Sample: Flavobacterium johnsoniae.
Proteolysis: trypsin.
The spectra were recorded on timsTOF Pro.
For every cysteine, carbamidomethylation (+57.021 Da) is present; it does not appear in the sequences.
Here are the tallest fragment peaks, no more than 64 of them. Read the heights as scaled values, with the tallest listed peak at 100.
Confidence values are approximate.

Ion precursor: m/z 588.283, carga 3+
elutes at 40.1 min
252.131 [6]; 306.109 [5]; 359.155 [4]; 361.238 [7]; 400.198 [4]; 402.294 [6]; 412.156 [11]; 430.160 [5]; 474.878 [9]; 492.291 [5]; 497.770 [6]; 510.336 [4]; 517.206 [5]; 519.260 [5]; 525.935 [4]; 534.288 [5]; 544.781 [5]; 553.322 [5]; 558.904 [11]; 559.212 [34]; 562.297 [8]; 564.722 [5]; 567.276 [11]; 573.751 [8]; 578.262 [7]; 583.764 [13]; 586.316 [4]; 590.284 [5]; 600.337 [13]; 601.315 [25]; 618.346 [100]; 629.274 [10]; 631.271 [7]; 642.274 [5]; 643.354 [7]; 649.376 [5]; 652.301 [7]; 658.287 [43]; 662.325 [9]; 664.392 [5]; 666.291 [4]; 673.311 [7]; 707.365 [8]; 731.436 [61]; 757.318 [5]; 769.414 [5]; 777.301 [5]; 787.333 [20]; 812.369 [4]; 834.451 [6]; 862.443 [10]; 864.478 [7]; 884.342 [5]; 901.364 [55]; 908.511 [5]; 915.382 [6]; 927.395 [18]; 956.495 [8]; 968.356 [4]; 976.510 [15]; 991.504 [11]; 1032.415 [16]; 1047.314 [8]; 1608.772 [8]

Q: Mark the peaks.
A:
| m/z | ion |
|---|---|
| 618.346 | y5 |
| 731.436 | y6 |
| 901.364 | b7 |
| 658.287 | b5 |
| 559.212 | b4 |
| 601.315 | y5-NH3 |
| 787.333 | b6 |
| 1032.415 | b8 |
| 976.510 | y8 |
| 600.337 | y5-H2O |
| 412.156 | b3-H2O |
| 1608.772 | y13-NH3 |
| 361.238 | y3 |
| 884.342 | b7-NH3 |
| 359.155 | internal-QET |

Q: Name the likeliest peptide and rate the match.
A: HYEEVENMLQETLK
Match confidence: very strong, 99%
Alternatives: none found

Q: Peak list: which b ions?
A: b4, b5, b6, b7 and b8.

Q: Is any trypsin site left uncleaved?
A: None were missed.